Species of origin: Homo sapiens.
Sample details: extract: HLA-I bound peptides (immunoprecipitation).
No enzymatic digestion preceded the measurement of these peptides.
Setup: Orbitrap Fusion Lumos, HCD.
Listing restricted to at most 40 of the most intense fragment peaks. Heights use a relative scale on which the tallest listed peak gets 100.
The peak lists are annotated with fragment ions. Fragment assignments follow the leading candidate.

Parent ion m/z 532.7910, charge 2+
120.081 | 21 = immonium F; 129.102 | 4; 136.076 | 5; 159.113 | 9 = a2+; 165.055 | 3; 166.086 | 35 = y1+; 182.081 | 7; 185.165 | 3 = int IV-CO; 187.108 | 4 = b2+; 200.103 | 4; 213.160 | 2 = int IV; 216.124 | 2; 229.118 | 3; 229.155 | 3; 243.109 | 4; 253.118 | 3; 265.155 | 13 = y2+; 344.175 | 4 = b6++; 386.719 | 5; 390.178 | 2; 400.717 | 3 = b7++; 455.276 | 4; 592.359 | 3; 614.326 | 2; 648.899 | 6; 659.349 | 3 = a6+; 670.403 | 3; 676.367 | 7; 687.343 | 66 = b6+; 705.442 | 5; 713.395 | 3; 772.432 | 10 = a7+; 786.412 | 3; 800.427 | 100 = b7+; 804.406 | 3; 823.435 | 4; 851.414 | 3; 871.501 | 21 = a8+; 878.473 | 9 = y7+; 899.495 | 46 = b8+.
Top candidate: SVNRTEIVF
Posterior probability: 0.99
Modified residues: none | Calculated mass: 1063.5662 Da | Explained intensity: 79% | Cleavages seen: 4 of 8 | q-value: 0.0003 | Stretches of unproven order: S1-V2, N3-E6